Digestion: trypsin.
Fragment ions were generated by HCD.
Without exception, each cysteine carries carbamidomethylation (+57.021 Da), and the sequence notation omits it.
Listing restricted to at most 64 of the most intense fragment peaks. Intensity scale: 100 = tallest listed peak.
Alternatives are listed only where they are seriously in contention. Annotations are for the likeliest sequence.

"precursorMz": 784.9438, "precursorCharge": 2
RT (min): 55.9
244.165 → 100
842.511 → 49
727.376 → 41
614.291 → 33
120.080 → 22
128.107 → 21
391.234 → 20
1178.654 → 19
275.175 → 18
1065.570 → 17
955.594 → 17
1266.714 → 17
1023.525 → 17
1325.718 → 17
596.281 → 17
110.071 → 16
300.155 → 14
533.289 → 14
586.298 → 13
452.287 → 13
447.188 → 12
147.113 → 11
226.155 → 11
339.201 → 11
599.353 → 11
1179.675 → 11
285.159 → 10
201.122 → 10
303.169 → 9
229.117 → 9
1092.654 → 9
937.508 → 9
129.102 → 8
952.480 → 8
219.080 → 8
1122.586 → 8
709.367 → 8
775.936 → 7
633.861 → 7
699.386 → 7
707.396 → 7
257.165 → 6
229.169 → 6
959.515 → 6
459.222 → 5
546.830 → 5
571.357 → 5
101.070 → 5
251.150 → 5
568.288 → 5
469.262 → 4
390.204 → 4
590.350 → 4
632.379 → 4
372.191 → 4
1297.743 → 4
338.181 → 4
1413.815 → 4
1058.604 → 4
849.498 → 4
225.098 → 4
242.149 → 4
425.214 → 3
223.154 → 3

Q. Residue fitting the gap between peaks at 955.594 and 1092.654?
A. Peak-to-peak difference 137.060; matches histidine (H), residue mass 137.059.

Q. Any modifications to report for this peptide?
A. Yes; acetylation on the N-terminus.

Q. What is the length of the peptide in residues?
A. 13 residues in total.

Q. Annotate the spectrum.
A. 147.113 is y1, 244.165 is y2, 391.234 is y3, 632.379 is y5, 842.511 is y7, 955.594 is y8, 1092.654 is y9, 546.830 is y9²⁺, 1179.675 is y10, 590.350 is y10²⁺, 1266.714 is y11, 633.861 is y11²⁺, 707.396 is y12²⁺, 303.169 is b2, 390.204 is b3, 614.291 is b5, 727.376 is b6, 937.508 is b8, 469.262 is b8²⁺, 1065.570 is b9, 533.289 is b9²⁺, 1178.654 is b10, 1325.718 is b11, 129.102 is y1-H2O, 226.155 is y2-H2O, 285.159 is b2-H2O, 372.191 is b3-H2O, 459.222 is b4-H2O, 596.281 is b5-H2O, 709.367 is b6-H2O, 128.107 is a1, 275.175 is a2, 586.298 is a5, 775.936 is precursor-H2O²⁺, 223.154 is int. HL-CO, 225.098 is int. SH, 242.149 is int. IQ, 251.150 is int. HL, 338.181 is int. SHL, 339.201 is int. PIQ, 425.214 is int. SSHL, 452.287 is int. LPIQ, 599.353 is int. PIQLF, 101.070 is imm Q, 110.071 is imm H, 120.080 is imm F

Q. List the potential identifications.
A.
1. (ac)-LFSSHLPIQLFPK, 0.99

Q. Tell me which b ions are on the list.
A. b2, b3, b5, b6, b8, b9, b10 and b11.

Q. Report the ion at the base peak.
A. m/z 244.165 corresponds to y2, i.e. the last 2 residues (PK), charge 1+.